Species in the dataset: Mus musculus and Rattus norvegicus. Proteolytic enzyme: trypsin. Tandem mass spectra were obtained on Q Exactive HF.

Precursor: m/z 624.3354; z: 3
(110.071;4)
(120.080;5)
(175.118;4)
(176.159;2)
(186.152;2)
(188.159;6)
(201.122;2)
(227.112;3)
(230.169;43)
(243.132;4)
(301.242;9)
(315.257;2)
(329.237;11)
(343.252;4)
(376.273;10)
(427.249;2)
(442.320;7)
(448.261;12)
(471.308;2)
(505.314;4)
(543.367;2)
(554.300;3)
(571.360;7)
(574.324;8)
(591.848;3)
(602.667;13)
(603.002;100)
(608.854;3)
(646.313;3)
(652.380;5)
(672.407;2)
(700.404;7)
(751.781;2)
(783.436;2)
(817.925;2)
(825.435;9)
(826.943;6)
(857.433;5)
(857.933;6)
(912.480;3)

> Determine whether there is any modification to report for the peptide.
Yes. Mods: a TMT 6/10/11-plex tag on the N-terminus, oxidation on M5 and a TMT 6/10/11-plex tag on K11.

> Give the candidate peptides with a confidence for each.
[TMT6plex]-VLEEM[Oxidation]ESRFEK[TMT6plex]
Confidence: 0.99

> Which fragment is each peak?
y1 (376.273), y2 (505.314), y3 (652.380), y5^2 (448.261), b1 (329.237), b2 (442.320), b3 (571.360), b4 (700.404), b5-64 (783.436), b6-64 (912.480), a1 (301.242), a3 (543.367), a4 (672.407), prec-64^3 (603.002), imm(F) (120.080), whole tag (230.169)